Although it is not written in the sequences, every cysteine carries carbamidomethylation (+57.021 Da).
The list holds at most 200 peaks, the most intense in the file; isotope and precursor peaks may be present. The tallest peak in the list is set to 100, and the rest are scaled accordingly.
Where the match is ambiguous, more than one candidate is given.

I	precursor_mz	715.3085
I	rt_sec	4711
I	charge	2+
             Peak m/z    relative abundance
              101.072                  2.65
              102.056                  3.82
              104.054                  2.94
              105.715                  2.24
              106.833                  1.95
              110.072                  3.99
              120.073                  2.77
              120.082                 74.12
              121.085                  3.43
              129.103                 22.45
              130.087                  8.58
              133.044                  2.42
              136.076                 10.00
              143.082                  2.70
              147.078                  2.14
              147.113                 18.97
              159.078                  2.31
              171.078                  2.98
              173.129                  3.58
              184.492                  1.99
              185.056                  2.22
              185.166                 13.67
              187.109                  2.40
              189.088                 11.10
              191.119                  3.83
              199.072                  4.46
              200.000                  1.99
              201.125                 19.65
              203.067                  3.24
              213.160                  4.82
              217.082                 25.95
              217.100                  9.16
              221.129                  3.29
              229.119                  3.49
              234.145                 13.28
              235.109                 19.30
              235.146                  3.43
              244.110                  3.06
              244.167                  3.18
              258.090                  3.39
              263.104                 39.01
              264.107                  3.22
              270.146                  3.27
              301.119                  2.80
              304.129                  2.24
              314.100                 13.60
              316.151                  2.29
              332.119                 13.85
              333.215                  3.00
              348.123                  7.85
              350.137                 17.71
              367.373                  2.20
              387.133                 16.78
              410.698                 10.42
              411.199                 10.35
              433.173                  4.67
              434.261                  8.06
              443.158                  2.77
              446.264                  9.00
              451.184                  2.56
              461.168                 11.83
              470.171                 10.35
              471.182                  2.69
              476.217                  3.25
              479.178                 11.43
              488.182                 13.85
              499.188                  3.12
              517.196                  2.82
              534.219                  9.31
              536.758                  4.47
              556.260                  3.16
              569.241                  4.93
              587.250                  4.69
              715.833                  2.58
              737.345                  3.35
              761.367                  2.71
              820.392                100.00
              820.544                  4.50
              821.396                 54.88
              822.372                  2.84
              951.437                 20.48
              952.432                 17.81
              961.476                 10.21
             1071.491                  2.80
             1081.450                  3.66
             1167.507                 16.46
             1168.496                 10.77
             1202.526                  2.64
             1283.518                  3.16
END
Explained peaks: immonium E at 102.056, immonium M at 104.054, immonium F at 120.082, immonium F isotope at 121.085, y(1)-H2O at 129.103, y(1)-NH3 at 130.087, immonium C(cam) at 133.044, y(1) at 147.113, internal TV-CO at 173.129, internal DS-H2O at 185.056, internal VS at 187.109, internal SE-CO at 189.088, internal SE-H2O at 199.072, internal TV at 201.125, internal DS at 203.067, internal SE at 217.082, y(2) at 234.145, a(2) at 235.109, y(2) isotope at 235.146, internal PC at 258.090, b(2) at 263.104, b(2) isotope at 264.107, y(3) at 333.215, internal SEM at 348.123, b(3) at 350.137, internal PCE at 387.133, y(7)++ at 410.698, y(7)++ isotope at 411.199, y(4) at 434.261, a(4) at 451.184, b(4)-H2O at 461.168, y(8)++ at 476.217, b(4) at 479.178, internal PCET at 488.182, internal PCETV at 587.250, y(7) at 820.392, y(7) isotope at 821.396, y(8) at 951.437, y(8) isotope at 952.432, y(10) at 1167.507
Putative peptide: FDSEMPCETVSK
Confidence: near certain
Other possibilities: none
Explained intensity: 73%
Backbone bonds with an ion: 8 of 11
Neutral mass: 1428.602 Da

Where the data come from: Sample species: Homo sapiens. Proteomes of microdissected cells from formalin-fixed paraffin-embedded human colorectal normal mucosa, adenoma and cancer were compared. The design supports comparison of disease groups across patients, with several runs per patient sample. Recorded for this sample: material: colorectal tissue, microdissected cells (FFPE); clinical group: adenoma. The proteins underwent trypsin digestion. The data were collected using HCD fragmentation.